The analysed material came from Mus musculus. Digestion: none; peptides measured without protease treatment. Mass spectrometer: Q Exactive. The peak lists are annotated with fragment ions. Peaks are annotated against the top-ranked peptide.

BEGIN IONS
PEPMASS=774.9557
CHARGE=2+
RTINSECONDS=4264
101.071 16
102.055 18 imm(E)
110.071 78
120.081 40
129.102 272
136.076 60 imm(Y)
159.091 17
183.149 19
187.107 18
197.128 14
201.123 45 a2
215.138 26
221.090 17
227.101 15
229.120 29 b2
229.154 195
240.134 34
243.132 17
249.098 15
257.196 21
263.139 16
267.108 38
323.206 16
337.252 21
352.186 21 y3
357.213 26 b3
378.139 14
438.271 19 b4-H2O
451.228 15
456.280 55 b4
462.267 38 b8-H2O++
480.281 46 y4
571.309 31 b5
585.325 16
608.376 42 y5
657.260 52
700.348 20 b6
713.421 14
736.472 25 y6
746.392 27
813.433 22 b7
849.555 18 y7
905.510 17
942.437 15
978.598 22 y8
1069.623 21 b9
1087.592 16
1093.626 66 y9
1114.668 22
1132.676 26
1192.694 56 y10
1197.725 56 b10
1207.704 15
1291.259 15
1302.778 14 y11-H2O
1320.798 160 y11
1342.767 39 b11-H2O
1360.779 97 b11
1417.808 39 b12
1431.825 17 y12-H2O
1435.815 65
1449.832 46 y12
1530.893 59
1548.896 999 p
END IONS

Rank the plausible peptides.
VEKVDELKKKYGI
Conf.: very high

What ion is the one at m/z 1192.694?
The peak at m/z 1192.694 comes from y10, that is, the last 10 residues (VDELKKKYGI), charge 1+.